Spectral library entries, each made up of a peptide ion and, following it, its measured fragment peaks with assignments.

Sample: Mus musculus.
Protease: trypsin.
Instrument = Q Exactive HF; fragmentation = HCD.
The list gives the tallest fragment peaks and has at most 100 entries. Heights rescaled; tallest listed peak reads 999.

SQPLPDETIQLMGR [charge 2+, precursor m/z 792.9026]
120.08	70	?
126.06	14	?
128.84	36	?
128.85	17	?
129.10	98	?
130.09	47	?
136.08	117	?
147.11	67	?
152.18	13	?
154.05	17	?
155.12	11	?
159.08	14	?
164.03	40	?
171.08	17	?
171.11	44	?
173.13	16	?
175.12	95	y1
181.06	139	?
183.11	13	?
183.15	485	int PL-CO
185.09	13	int PD-CO
187.07	17	?
188.10	20	a2
189.09	43	?
197.13	16	?
198.09	17	b2-H2O
199.07	66	b2-NH3
201.12	32	?
211.14	168	int PL
213.09	76	int PD
216.07	12	?
216.10	555	b2
217.08	24	?
226.12	11	int QP
229.09	15	?
232.14	60	y2
240.13	15	?
244.17	37	?
258.11	36	?
260.20	18	?
280.13	17	?
284.13	10	?
284.16	66	?
286.10	82	?
288.20	50	?
296.20	11	?
297.16	42	?
304.97	14	?
311.17	34	?
313.15	128	b3
315.16	11	?
325.19	11	?
329.18	17	?
339.20	33	int QPL
342.13	86	int PDE
363.18	45	y3
382.25	10	?
398.24	14	a4
400.25	11	?
408.22	17	b4-H2O
425.17	39	?
426.23	14	b4
443.18	35	int PDET
476.26	62	y4
498.34	14	?
512.24	12	?
528.26	10	?
556.26	15	int PDETI
571.28	15	y10-H2O²⁺
574.32	12	?
580.29	190	y10²⁺
587.30	11	y5-NH3
604.33	94	y5
610.23	11	?
672.40	69	?
684.31	13	?
717.41	61	y6
770.43	41	?
771.44	47	?
797.40	15	?
818.45	101	y7
844.45	171	?
886.45	20	?
887.47	16	?
898.39	11	?
947.49	184	y8
957.53	32	?
973.46	11	?
1056.57	34	?
1062.53	100	y9
1071.58	30	?
1141.57	12	y10-H2O
1142.58	13	y10-H2O M+1
1155.63	19	?
1159.57	999	y10
1185.61	38	?
1272.65	42	y11
1352.68	10	y12-NH3
1367.72	13	?
1369.71	378	y12
Confidence: 99%

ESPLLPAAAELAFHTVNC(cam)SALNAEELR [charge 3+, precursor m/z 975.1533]
120.08	334	imm(F)
129.10	100	?
136.08	303	?
141.10	69	?
143.12	71	?
147.11	119	?
159.09	73	?
169.10	76	?
175.12	410	y1
179.58	60	?
183.15	599	?
184.82	52	?
185.09	95	?
199.07	80	b2-H2O
201.12	100	?
203.08	58	?
211.14	999	?
213.09	86	?
215.14	81	?
222.12	276	?
228.13	61	?
228.17	68	?
229.12	77	?
240.13	127	int PAA
243.13	94	?
260.20	73	?
271.14	353	?
278.11	118	?
288.20	92	y2
296.12	585	b3-H2O
298.18	72	int SPL
300.12	281	?
304.98	94	?
311.17	95	int PAAA
314.13	125	b3
324.23	275	int PLL
330.16	108	?
339.20	65	?
381.21	128	?
385.20	63	?
399.22	101	a4
409.21	132	b4-H2O
413.20	100	?
423.61	60	?
427.22	291	b4
435.61	57	?
440.21	95	int PAAAE
512.31	70	?
525.30	65	?
540.30	264	b5
553.29	81	int PAAAEL
564.31	60	?
566.28	62	?
617.31	59	?
624.33	191	?
818.46	87	?
844.43	65	?
908.46	104	?
1062.51	75	?
1108.56	70	y20²⁺
1150.51	62	?
1162.56	119	y10
1184.08	82	y22-NH3²⁺
1192.59	619	y22²⁺
1276.59	123	y11
1321.64	78	?
1375.65	94	y12
1476.69	296	y13
1565.78	108	?
1613.75	283	y14
1760.82	194	y15
1831.87	99	y16
Confidence: 99%

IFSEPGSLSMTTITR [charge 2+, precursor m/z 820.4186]
120.08	576	imm(F)
129.10	511	?
129.28	37	?
130.09	191	?
136.08	181	?
143.12	47	?
147.11	374	?
155.08	41	?
159.08	75	?
159.09	50	?
169.10	42	?
169.13	46	?
173.13	141	?
175.12	240	y1
181.13	254	?
183.15	49	?
185.09	39	?
185.16	51	?
195.09	452	?
198.12	65	?
200.14	73	?
201.12	54	?
202.08	80	?
209.13	139	?
212.10	44	?
217.14	65	?
222.69	164	?
226.12	698	?
226.15	189	?
228.13	50	?
230.11	150	?
233.16	387	a2
235.11	76	?
242.11	46	int PGS
244.16	987	?
254.15	43	?
261.16	250	b2
266.12	659	?
285.15	52	?
296.20	133	?
304.98	57	?
307.14	35	?
312.15	50	?
325.19	242	?
330.18	167	b3-H2O
337.20	54	?
343.72	36	?
348.19	67	b3
355.20	155	int PGSL
358.19	138	?
365.19	197	?
412.21	44	?
459.22	35	b4-H2O
462.21	51	?
479.24	146	?
502.81	42	?
551.28	43	?
564.32	46	?
575.29	50	?
582.31	204	y11²⁺
591.35	50	y5
592.32	138	?
622.28	39	?
664.37	33	?
698.38	49	?
705.40	42	?
706.89	131	?
722.38	69	y6
761.94	66	?
762.44	500	?
809.42	188	y7
811.43	72	prec-H2O²⁺
884.41	40	?
900.52	336	?
922.49	50	y8
974.48	77	?
1001.55	74	?
1066.56	184	y10
1088.59	364	?
1118.63	40	?
1119.62	58	?
1121.56	81	?
1145.60	40	y11-H2O
1163.61	999	y11
1187.65	248	?
1199.67	78	?
1251.70	73	?
1279.71	60	?
1280.72	290	?
1281.69	61	?
1296.63	62	?
1367.75	78	?
1368.74	45	?
1379.67	195	y13
1394.73	65	?
1395.74	347	?
1396.73	67	?
1412.76	215	?
1413.78	62	?
1481.17	36	?
Confidence: 99%

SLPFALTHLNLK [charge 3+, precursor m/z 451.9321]
120.08	674	imm(F)
125.07	11	?
126.06	11	?
128.11	59	?
129.10	129	y1-H2O
130.06	26	?
130.09	94	y1-NH3
136.08	55	?
143.12	40	?
147.11	134	y1
157.13	45	int AL-CO
159.09	65	?
169.13	12	?
173.13	999	a2
175.12	43	?
183.15	10	?
185.13	14	int AL
191.12	67	int FA-CO
200.14	16	int LN-CO
201.12	91	b2
204.13	16	?
217.13	462	int PF-CO
219.11	75	int FA
223.15	13	int HL-CO
228.13	45	int LN
233.13	13	?
233.13	13	?
233.16	235	?
239.11	48	int TH
245.13	202	int PF
251.15	55	int HL
256.14	31	?
260.20	78	y2
261.16	27	?
272.17	15	?
284.14	73	?
304.97	27	?
312.69	42	y5²⁺
316.16	161	int PFA
320.19	12	?
320.69	28	?
321.20	71	?
334.18	43	?
339.20	13	?
347.18	14	?
352.19	55	int LTH
357.21	14	y3-NH3
363.22	34	y6²⁺
365.19	14	int HLN
374.24	93	y3
381.19	43	?
385.23	27	y10³⁺
395.24	13	?
397.22	28	?
398.22	52	?
401.25	11	?
415.23	11	?
419.76	24	y7²⁺
423.23	34	int ALTH
429.25	16	int LPFA
434.24	60	b8²⁺
446.27	35	y8-H2O²⁺
447.74	28	?
448.24	16	?
455.28	42	y8²⁺
466.23	28	?
467.29	16	?
478.27	15	int HLNL
487.32	103	y4
494.27	44	?
495.27	44	?
508.32	10	?
512.29	37	?
513.29	48	?
528.81	36	y9²⁺
536.32	53	?
542.30	12	?
543.33	58	?
544.33	81	?
570.31	16	?
579.32	44	?
622.36	16	?
623.37	31	?
624.38	72	y5
640.38	117	?
641.38	269	?
644.39	27	?
650.36	39	?
667.35	11	int PFALTH
683.39	27	?
725.43	132	y6
763.44	30	?
797.43	13	?
838.35	10	?
838.51	77	y7
909.55	100	y8
910.54	57	?
1056.61	46	y9
Confidence: 99%

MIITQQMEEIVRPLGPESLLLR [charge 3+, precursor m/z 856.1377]
120.08	210	?
122.78	18	?
126.05	114	?
129.10	166	?
130.06	25	?
130.09	59	?
136.08	90	?
143.12	51	int LG-CO
147.11	112	?
155.08	23	int GP
157.13	15	?
159.09	75	?
167.12	42	?
169.13	146	?
170.06	24	?
171.11	46	int LG
172.11	197	?
175.12	136	y1
183.15	111	int PL-CO
187.14	51	int IT-CO
195.08	16	?
195.11	93	?
197.13	50	int IT-H2O
199.18	49	int II-CO
201.12	30	int SL
211.14	131	int PL
212.10	83	int TQ-H2O
215.14	67	int IT
217.14	999	a2
227.17	41	int II
228.13	39	?
230.11	69	int TQ
240.13	71	?
242.15	16	?
245.13	754	b2
248.16	92	?
257.12	44	int QQ
261.16	16	?
280.17	16	?
299.17	21	?
304.98	24	?
310.21	19	?
311.17	40	?
321.19	20	?
325.19	22	?
339.20	22	?
340.20	35	b3-H2O
342.18	21	?
343.19	18	?
358.17	21	int TQQ
358.21	115	b3
370.18	23	?
376.26	55	?
395.22	47	?
459.26	38	b4
531.81	50	?
580.34	489	?
601.40	42	y5
625.88	53	y11²⁺
628.86	387	?
638.35	22	?
675.41	53	y12²⁺
677.39	609	?
697.38	21	?
731.96	99	y13²⁺
732.45	65	?
765.45	18	?
796.48	85	y14²⁺
827.50	16	y7
841.41	17	?
851.98	16	?
852.47	50	y15-NH3²⁺
861.00	112	y15²⁺
862.48	17	?
884.52	17	y8
898.46	16	?
926.52	210	y16²⁺
931.53	25	?
959.54	64	?
981.54	71	y17-H2O²⁺
990.55	235	y17²⁺
1027.47	17	?
1046.08	94	y18-NH3²⁺
1046.57	101	?
1054.57	162	y18²⁺
1062.63	98	?
1063.61	23	?
1094.65	69	y10
1097.08	21	?
1105.10	493	y19²⁺
1115.54	16	?
1120.55	15	?
1153.13	21	y20-NH3²⁺
1159.67	275	?
1161.65	291	y20²⁺
1162.62	129	?
1213.62	17	?
1219.63	17	?
1256.72	236	?
1353.77	251	?
Confidence: 99%

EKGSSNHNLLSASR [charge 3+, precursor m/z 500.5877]
129.10	999	?
130.05	21	?
130.09	81	?
136.08	49	?
143.12	30	?
147.11	98	?
158.09	114	y1-NH3
173.13	30	?
174.67	23	?
175.12	442	y1
183.15	28	?
195.09	25	?
200.14	30	?
222.12	47	?
223.11	33	?
235.08	28	?
239.11	23	?
240.13	194	b2-H2O
244.38	23	?
245.12	52	y2-NH3
252.11	35	int NH
255.01	22	?
262.15	24	y2
271.18	112	?
304.98	47	?
323.21	25	?
333.19	39	y3
347.67	27	?
370.72	34	?
391.23	23	?
418.69	113	b8-H2O²⁺
420.22	364	y4
455.20	29	?
461.23	31	?
483.33	25	?
491.29	27	?
491.79	36	?
518.30	25	?
533.30	318	y5
597.24	37	?
613.30	35	y12-NH3²⁺
621.81	46	y12²⁺
646.39	204	y6
667.32	25	?
710.32	32	?
758.42	27	?
760.43	211	y7
761.42	95	?
1022.18	25	?
1236.87	20	?
Confidence: 99%